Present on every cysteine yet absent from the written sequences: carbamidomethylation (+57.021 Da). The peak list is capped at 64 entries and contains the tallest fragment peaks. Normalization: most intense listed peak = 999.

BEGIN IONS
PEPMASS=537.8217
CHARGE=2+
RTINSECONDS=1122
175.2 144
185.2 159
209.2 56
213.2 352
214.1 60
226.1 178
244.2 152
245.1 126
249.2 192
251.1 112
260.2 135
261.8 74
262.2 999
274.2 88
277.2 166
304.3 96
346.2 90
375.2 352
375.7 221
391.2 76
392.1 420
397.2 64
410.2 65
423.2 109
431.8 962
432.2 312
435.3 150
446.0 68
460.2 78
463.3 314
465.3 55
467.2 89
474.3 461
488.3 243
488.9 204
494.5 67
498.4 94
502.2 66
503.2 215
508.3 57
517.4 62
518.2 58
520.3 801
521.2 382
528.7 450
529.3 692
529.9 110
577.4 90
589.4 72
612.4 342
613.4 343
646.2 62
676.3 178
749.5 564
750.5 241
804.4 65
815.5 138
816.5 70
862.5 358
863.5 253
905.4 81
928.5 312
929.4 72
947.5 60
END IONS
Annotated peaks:
y2 260.2
y3 397.2
y4 498.4
y5 612.4
y6 749.5
y6(2+) 375.2
y7 862.5
y7(2+) 431.8
y8(2+) 488.3
b2 213.2
b4 463.3
b5 577.4
b7 815.5
b8 928.5
a2 185.2
a4 435.3
precursor-18(2+) 528.7
y6 13C 750.5
b7 13C 816.5
y7 13C 863.5
b8 13C 929.4
Likeliest peptide: VLLHNTHLK
Chance of being right: 99%
Close rivals: nothing close
Mods: none | Formula: C49H83N15O12 | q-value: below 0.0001 | Protein's organism: Prymnesium parvum | Observed mass: 1073.629 Da | Order taken from the database: none

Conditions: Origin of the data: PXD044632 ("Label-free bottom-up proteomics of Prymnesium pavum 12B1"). Biological source: Prymnesium parvum. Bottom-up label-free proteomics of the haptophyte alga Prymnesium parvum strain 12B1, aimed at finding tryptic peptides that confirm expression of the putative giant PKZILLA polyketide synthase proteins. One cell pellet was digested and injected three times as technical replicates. Recorded for this sample: strain: 12B1; material: lyophilized cell pellet; extract: tryptic peptides (urea/SDS lysate). The proteins were cleaved with trypsin. MS/MS on Orbitrap Fusion, fragmentation by CID. Fragment masses are of low resolution, good to about 0.5 m/z.